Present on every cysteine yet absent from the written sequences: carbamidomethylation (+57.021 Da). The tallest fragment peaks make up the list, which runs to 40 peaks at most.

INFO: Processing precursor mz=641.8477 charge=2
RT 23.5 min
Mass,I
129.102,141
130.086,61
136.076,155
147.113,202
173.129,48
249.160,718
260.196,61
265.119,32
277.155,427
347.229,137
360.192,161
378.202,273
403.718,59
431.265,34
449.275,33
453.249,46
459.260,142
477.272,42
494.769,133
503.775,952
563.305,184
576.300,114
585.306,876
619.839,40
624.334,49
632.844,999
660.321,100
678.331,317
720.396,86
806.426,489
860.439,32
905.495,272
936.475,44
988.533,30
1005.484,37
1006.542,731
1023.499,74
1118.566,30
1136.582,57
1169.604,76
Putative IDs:
- IYTVKDSESLK [very strong]
Modified residues: none | Elemental formula: C57H95N13O20 | Precursor mass error: -0.6 ppm | Order taken from the database: S7-E8
Labelled peaks: {"y1": 147.113, "y2": 260.196, "y3": 347.229, "y5": 563.305, "y6": 678.331, "y7": 806.426, "y7²⁺": 403.718, "y8": 905.495, "y8²⁺": 453.249, "y9": 1006.542, "y9²⁺": 503.775, "y10": 1169.604, "y10²⁺": 585.306, "b2": 277.155, "b3": 378.202, "b4": 477.272, "b6": 720.396, "b8": 936.475, "b9": 1023.499, "b10": 1136.582, "y1-H2O": 129.102, "y1-NH3": 130.086, "y6-H2O": 660.321, "y9-H2O": 988.533, "y9-H2O²⁺": 494.769, "y10-H2O²⁺": 576.300, "b3-H2O": 360.192, "b4-H2O": 459.260, "b9-H2O": 1005.484, "b10-H2O": 1118.566, "a2": 249.160, "a4": 449.275, "p-H2O²⁺": 632.844, "internal YT": 265.119, "imm(Y)": 136.076}

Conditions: Sample details: run type: standard. These are HCD spectra. No biological sample was used; the peptides were synthesised.